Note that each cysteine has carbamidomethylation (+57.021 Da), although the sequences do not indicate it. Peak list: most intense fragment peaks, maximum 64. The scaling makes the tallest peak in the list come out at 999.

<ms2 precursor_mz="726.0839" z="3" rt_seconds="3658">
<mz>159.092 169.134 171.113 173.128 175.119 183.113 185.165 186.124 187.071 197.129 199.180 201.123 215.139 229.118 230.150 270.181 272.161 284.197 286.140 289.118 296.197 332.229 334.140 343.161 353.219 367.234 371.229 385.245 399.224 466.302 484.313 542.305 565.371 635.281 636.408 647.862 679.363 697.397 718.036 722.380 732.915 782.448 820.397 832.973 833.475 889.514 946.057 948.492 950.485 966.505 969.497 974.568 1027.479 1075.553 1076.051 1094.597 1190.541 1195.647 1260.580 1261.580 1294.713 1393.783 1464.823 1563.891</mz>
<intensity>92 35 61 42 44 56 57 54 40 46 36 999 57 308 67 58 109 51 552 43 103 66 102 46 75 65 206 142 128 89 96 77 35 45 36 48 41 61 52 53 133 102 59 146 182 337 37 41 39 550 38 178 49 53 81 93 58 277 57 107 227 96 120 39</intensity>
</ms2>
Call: DLGILTVAVVTKPFNFEGKK [near certain, 99%]
Modifications: none | Formula: C102H166N24O28 | Calculated monoisotopic mass: 2175.2303 Da | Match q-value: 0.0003 | From protein: Cell division protein FtsZ (ftsZ, P0A9A8) | Residues: 122-141 | Taxon: Escherichia coli | Precursor neutral mass: 2175.230 Da
Labelled peaks: 171.113 is int LG; 186.124 is int GK; 187.071 is int EG; 197.129 is int LT-H2O; 201.123 is a2; 215.139 is int LT; 229.118 is b2; 230.150 is int TK; 270.181 is int VAV; 272.161 is int TVA; 284.197 is int LGI; 286.140 is b3; 332.229 is y3; 334.140 is int FEG; 371.229 is a4; 385.245 is int GILT; 399.224 is b4; 635.281 is int PFNFE; 647.862 is y11++; 697.397 is y12++; 722.380 is y6; 732.915 is y13++; 782.448 is y14++; 832.973 is y15++; 833.475 is y15++ isotope; 889.514 is y16++; 946.057 is y17++; 948.492 is y8-H2O; 966.505 is y8; 974.568 is y18++; 1094.597 is y9; 1195.647 is y10; 1294.713 is y11; 1393.783 is y12; 1464.823 is y13; 1563.891 is y14

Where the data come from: Organism of origin: Escherichia coli. Experimental condition: run type: fraction series; strain: K12; material: affinity pull-down eluate from cell lysate; genotype: SPA-tagged yacL; treatment: anti-FLAG pull-down, bait YacL; extract: sulfo-SDA crosslinked tryptic peptides, peptide size exclusion fraction; fraction: SEC fraction 08. Proteins were subjected to digestion with trypsin. Acquisition instrument: Orbitrap Fusion Lumos.